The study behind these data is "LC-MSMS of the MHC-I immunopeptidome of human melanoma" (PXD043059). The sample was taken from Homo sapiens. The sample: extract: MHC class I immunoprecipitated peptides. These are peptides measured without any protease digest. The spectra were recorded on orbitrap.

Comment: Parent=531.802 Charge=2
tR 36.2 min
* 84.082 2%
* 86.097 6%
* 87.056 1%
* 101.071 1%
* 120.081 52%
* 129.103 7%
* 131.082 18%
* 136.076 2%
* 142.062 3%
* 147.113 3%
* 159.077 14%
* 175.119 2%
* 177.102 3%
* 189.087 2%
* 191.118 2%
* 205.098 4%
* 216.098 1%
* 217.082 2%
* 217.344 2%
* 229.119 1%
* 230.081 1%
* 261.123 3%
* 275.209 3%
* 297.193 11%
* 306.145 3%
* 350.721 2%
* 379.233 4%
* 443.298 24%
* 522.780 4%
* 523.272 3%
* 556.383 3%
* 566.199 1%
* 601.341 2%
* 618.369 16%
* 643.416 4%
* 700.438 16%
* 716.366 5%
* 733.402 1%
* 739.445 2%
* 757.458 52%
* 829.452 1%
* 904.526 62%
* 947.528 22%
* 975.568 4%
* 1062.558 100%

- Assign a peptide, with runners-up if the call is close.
  SAFGGSLPAKK
Chance of being right: 99%
Other candidates: none found

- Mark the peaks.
  immonium K-NH3: 84.082
immonium L/I: 86.097
immonium F: 120.081
y1-H2O: 129.103
a2: 131.082
y1: 147.113
b2: 159.077
int FG-CO: 177.102
int FG: 205.098
y2: 275.209
int PAK: 297.193
b3: 306.145
y7^2: 350.721
y8^2: 379.233
y4: 443.298
y5: 556.383
y6: 643.416
y7: 700.438
y8-H2O: 739.445
y8: 757.458
y9: 904.526
y10: 975.568